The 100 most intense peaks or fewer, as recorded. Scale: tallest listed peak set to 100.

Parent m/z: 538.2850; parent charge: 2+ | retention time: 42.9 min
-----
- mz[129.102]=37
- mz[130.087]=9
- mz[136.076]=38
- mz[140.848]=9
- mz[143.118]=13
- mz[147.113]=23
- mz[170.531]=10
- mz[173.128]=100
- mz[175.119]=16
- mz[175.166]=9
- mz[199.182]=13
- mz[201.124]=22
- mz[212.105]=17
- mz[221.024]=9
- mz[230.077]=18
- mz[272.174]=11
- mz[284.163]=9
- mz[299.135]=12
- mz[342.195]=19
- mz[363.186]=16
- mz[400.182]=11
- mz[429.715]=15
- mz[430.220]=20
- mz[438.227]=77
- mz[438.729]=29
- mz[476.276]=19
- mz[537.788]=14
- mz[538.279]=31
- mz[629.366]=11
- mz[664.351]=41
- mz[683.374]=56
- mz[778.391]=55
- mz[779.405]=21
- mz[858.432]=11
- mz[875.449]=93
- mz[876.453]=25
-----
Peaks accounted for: {"173.13": "a2", "875.45": "y8", "438.23": "y8²⁺", "778.39": "y7", "664.35": "y6", "129.10": "y1-H2O", "438.73": "y8²⁺ M+1", "876.45": "y8 M+1", "147.11": "y1", "201.12": "b2", "476.28": "y4", "212.11": "internal PN", "363.19": "y3", "429.72": "y8-NH3²⁺", "299.14": "internal PNS", "858.43": "y8-NH3", "400.18": "internal PNST", "130.09": "y1-NH3"}
Sequence: SLPNSTLSEK (99%)
Modifications: none | Formula: C45H78N12O18 | Calculated monoisotopic mass: 1074.5557 Da | Explained intensity: 65% | Bond coverage: 6 of 9 | From protein: Pleckstrin homology domain-containing family O member 2 (Plekho2, Q8K124) | Protein positions: 261-270 | Species: Mus musculus

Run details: Species: Mus musculus. The proteins underwent trypsin digestion. MS2 spectra: HCD, acquired on Orbitrap Exploris 480.